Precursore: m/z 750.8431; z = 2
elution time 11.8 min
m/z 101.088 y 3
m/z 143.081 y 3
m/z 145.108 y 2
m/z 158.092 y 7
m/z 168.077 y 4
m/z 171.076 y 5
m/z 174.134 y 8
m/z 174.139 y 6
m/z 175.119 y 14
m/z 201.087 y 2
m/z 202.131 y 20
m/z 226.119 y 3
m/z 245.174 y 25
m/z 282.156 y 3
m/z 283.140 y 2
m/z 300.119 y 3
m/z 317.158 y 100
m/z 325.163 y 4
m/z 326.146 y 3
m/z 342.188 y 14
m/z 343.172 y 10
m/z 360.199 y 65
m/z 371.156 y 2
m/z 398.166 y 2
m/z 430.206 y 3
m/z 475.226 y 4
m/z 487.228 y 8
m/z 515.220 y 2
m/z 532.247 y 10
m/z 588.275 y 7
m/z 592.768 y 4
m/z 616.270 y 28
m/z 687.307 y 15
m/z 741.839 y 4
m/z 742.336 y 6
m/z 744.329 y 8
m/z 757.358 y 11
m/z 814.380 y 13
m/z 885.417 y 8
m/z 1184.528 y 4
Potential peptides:
* (itraq4)-GDP(ox)GEAGPQGDQGR - 90%
Mods: an iTRAQ 4-plex tag on the N-terminus and oxidation on P3; Formula: C56[13C]3H93N20[15N]O25; Monoisotopic mass: 1499.6722 Da; Precursor error: -0.4 ppm; Intensity explained: 89%; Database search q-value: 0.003; Protein's organism: Homo sapiens; Neutral mass: 1499.672 Da
Annotation: {"175.119": "y(1)+", "360.199": "y(3)+", "475.226": "y(4)+", "532.247": "y(5)+", "757.358": "y(7)+", "814.380": "y(8)+", "885.417": "y(9)+", "1184.528": "y(12)+", "592.768": "y(12)++", "202.131": "b(1)+", "317.158": "b(2)+", "430.206": "b(3)+", "487.228": "b(4)+", "616.270": "b(5)+", "687.307": "b(6)+", "744.329": "b(7)+", "158.092": "y(1)-NH3+", "342.188": "y(3)-H2O+", "343.172": "y(3)-NH3+", "515.220": "y(5)-NH3+", "174.134": "a(1)+", "588.275": "a(5)+", "741.839": "prec-H2O++", "742.336": "prec-NH3++", "143.081": "int P(ox)G-CO", "171.076": "int P(ox)G", "201.087": "int EA", "226.119": "int PQ", "283.140": "int GPQ", "300.119": "int P(ox)GE", "371.156": "int P(ox)GEA", "398.166": "int PQGD", "145.108": "cleaved tag"}

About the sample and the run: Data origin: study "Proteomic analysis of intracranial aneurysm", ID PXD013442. Sample species: Homo sapiens. The sample: material: brain vessel tissue; groups in itraq mix: control and three intracranial aneurysm subgroups (pooled). Proteolysis: trypsin. Data were collected with HCD fragmentation on LTQ Orbitrap.